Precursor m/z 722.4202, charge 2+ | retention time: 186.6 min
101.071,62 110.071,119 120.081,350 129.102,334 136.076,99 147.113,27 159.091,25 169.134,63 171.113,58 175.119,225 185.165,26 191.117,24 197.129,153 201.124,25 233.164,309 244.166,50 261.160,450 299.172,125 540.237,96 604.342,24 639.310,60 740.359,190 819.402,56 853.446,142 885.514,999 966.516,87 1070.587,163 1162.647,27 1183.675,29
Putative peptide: LFLGQPAISAALSR
Match confidence: 90%
Other possibilities: none
PTMs: none
Elemental formula: C66H110N18O18
Calculated monoisotopic mass: 1442.8245 Da
Precursor error: +0.9 ppm
Bonds covered: 5 of 13
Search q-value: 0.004
Species: Pseudomonas putida
Precursor neutral mass: 1442.826 Da
Residues the ladder does not order: L1-F2, G4-Q5, P6-I8, S9-S13
What each peak is:
- 175.119: y(1)
- 604.342: y(6)
- 885.514: y(9)
- 1070.587: y(11)
- 1183.675: y(12)
- 261.160: b(2)
- 233.164: a(2)
- 171.113: int LG
- 201.124: int IS
- 299.172: int LGQ
- 101.071: imm. Q
- 120.081: imm. F

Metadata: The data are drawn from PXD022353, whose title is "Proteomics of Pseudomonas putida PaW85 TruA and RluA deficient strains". The origin of the sample is Pseudomonas putida KT2440. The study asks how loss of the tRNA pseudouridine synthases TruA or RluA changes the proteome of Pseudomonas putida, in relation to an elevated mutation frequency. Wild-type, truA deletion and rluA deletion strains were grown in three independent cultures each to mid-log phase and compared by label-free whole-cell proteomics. The sample: strain: PaW85 (KT2440 isogenic); material: whole cells; genotype: wild type; medium: M9 glucose + casamino acids; time: mid-log phase. Protease for the digest: trypsin. Which instrument? LTQ Orbitrap XL.